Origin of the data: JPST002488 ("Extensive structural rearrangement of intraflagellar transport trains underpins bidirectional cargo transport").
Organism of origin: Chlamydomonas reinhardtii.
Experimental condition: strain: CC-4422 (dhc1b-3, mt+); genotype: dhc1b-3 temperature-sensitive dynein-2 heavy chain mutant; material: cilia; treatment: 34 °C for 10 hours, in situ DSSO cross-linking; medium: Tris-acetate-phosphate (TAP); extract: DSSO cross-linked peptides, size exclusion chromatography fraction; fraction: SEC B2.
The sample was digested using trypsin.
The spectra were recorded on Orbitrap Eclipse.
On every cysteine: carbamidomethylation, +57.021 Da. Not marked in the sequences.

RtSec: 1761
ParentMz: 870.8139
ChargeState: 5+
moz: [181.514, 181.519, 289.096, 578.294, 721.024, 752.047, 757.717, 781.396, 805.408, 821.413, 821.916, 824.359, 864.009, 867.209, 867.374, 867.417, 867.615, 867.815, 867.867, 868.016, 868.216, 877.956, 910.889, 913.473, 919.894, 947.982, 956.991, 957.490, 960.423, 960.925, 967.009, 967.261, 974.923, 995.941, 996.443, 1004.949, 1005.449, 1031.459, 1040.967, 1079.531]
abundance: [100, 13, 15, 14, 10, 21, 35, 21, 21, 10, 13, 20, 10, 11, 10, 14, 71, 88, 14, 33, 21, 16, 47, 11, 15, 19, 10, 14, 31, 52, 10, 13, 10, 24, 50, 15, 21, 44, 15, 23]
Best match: QCPANTYLPLRGQAAIASMNLAAVSSATPCRPCEDGTWSK, probability 0.60
Precursor neutral mass: 4349.033 Da
Fragment ions: 289.096 b(2) | 578.294 y(5) | 821.413 b(15)²⁺ | 821.916 b(15)²⁺ iso1 | 867.209 p-H2O⁵⁺ | 867.374 y(15)-H2O²⁺ | 867.417 p-NH3⁵⁺ | 867.867 y(15)-NH3²⁺ | 877.956 b(16)²⁺ | 910.889 y(16)-H2O²⁺ | 913.473 b(17)²⁺ | 919.894 y(16)²⁺ | 947.982 b(18)-H2O²⁺ | 956.991 b(18)²⁺ | 957.490 b(18)²⁺ iso1 | 960.423 y(17)-H2O²⁺ | 960.925 y(17)-H2O²⁺ iso1 | 995.941 y(18)-H2O²⁺ | 996.443 y(18)-NH3²⁺ | 1004.949 y(18)²⁺ | 1005.449 y(18)²⁺ iso1 | 1031.459 y(19)-H2O²⁺ | 1079.531 b(20)²⁺